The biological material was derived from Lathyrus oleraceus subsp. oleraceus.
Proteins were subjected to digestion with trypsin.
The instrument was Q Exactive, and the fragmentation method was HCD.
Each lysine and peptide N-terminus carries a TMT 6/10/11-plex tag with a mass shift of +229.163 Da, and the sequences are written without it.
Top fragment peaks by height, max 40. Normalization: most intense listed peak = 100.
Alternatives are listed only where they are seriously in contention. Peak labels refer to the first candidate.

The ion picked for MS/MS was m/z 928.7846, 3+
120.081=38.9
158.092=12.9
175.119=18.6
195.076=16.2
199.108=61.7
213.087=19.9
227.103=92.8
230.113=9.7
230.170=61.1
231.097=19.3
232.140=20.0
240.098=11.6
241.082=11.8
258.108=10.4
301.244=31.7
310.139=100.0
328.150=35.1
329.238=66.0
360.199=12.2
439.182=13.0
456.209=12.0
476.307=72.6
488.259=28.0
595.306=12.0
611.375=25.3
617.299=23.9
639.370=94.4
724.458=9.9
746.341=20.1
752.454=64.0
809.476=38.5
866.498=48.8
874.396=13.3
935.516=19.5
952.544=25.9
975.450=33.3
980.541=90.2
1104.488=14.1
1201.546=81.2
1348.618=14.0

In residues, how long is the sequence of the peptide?
Residue count: 22.

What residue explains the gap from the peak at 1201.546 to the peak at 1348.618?
The gap is 147.072, which matches phenylalanine (F), residue mass 147.068.

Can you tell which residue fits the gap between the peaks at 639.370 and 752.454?
The gap is 113.084, which matches leucine or isoleucine (L/I), residue mass 113.084.

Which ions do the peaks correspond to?
- 175.119: y1 +R
- 232.140: y2 +G
- 360.199: y3 +Q
- 488.259: y4 +Q
- 617.299: y5 +E
- 746.341: y6 +E
- 874.396: y7 +Q
- 975.450: y8 +T
- 1104.488: y9 +E
- 1201.546: y10 +P
- 1348.618: y11 +F
- 329.238: b1 +V
- 476.307: b2 +F
- 639.370: b3 +Y
- 752.454: b4 +L
- 809.476: b5 +G
- 866.498: b6 +G
- 980.541: b7 +N
- 158.092: y1-NH3
- 301.244: a1
- 611.375: a3
- 724.458: a4
- 952.544: a7
- 199.108: int. PE-CO
- 213.087: int. ET-H2O
- 227.103: int. PE
- 230.113: int. TQ
- 231.097: int. ET
- 240.098: int. QE-H2O
- 258.108: int. QE
- 310.139: int. PET-H2O
- 328.150: int. PET
- 456.209: int. PETQ
- 120.081: Imm-F
- 230.170: cleaved tag

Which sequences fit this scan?
VFYLGGNPETEFPETQEEQQGR (very strong, 99%)

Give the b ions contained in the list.
b1, b2, b3, b4, b5, b6 and b7.

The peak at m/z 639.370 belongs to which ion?
The ion observed at m/z 639.370 is b3. It represents the first 3 residues (VFY), charge 1+.

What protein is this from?
Legumin J (LEGJ, P05692, Pisum sativum), residues 184 to 205 (shared; other genes: 4).